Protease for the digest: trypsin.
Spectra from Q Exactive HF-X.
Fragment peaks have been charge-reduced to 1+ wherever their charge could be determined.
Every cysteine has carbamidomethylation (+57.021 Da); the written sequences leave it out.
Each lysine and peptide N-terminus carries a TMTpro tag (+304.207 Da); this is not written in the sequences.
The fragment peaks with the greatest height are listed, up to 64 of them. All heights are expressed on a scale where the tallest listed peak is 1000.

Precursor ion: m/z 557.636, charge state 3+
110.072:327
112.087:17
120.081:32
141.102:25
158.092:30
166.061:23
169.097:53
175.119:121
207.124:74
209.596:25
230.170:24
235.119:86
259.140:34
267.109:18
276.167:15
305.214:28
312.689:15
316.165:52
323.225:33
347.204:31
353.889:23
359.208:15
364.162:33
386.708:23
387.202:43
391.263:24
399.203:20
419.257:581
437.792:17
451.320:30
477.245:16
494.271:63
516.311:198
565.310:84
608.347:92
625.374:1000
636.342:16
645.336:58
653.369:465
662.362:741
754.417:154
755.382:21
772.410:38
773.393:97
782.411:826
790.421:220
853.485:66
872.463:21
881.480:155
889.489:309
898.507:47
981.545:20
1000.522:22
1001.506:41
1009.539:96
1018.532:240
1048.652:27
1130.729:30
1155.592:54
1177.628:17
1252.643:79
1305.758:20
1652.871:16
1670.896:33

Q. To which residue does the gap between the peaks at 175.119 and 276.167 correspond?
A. The residue mass of threonine (T) is 101.048, which matches the gap of 101.048.

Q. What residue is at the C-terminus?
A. Residue: arginine (R).

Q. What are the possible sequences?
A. NPHEVQPAFATR, very strong, 99%

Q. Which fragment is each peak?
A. immonium H at 110.072; immonium R-NH3 at 112.087; immonium F at 120.081; internal PA-CO at 141.102; y1-NH3 at 158.092; internal PA at 169.097; y1 at 175.119; internal PH-CO at 207.124; internal PH at 235.119; y2-NH3 at 259.140; internal HE at 267.109; y2 at 276.167; intact tag at 305.214; internal PAF at 316.165; y3 at 347.204; internal PHE at 364.162; y7-H2O(2+) at 386.708; y7-NH3(2+) at 387.202; a1 at 391.263; b1 at 419.257; y4-NH3 at 477.245; y4 at 494.271; b2 at 516.311; y5 at 565.310; a3 at 625.374; b3-NH3 at 636.342; y6-NH3 at 645.336; b3 at 653.369; y6 at 662.362; a4 at 754.417; y7-H2O at 772.410; y7-NH3 at 773.393; b4 at 782.411; y7 at 790.421; a5 at 853.485; y8-NH3 at 872.463; b5 at 881.480; y8 at 889.489; a6 at 981.545; y9-H2O at 1000.522; y9-NH3 at 1001.506; b6 at 1009.539; y9 at 1018.532; y10 at 1155.592; b8 at 1177.628; y11 at 1252.643; prec at 1670.896